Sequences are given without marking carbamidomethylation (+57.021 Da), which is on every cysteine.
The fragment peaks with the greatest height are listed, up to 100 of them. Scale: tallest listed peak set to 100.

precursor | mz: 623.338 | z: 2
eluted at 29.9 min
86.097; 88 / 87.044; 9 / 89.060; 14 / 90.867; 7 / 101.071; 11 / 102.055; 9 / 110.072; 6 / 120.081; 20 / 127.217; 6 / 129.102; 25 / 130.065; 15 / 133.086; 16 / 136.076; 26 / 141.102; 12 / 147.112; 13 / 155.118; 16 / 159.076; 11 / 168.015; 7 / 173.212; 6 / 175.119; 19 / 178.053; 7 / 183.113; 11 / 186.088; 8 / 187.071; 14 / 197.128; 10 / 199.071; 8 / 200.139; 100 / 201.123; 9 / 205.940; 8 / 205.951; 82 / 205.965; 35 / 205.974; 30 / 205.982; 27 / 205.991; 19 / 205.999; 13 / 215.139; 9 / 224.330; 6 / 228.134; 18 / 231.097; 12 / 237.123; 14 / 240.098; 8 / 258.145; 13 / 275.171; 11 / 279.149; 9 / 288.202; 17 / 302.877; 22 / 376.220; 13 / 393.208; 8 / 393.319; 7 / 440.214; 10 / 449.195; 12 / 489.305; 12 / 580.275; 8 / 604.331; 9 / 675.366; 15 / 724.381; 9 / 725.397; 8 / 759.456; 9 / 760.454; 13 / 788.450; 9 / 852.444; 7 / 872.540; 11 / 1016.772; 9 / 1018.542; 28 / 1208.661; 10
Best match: NITEIADLTQK
Reliability: very strong, 99%
Mods: none; Formula: C53H92N14O20; Theoretical neutral mass: 1244.6612 Da; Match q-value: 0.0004; Taxon: Mus musculus; Precursor neutral mass: 1244.661 Da; Order taken from the database: N1-I2, T3-E4
Fragment ions: 147.112 (y1) | 275.171 (y2) | 376.220 (y3) | 489.305 (y4) | 604.331 (y5) | 675.366 (y6) | 788.450 (y7) | 1018.542 (y9) | 228.134 (b2) | 129.102 (y1-18) | 258.145 (y2-17) | 440.214 (b4-18) | 852.444 (b8-18) | 200.139 (a2) | 86.097 (immonium L/I) | 101.071 (immonium Q) | 102.055 (immonium E)

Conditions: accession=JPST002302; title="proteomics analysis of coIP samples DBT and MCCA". The biological material was derived from Mus musculus. Sample conditions: genotype: wild type; treatment: IgG control pull-down. Cleavage enzyme: trypsin. The peptide ions were fragmented by HCD; the mass spectrometer was Q Exactive.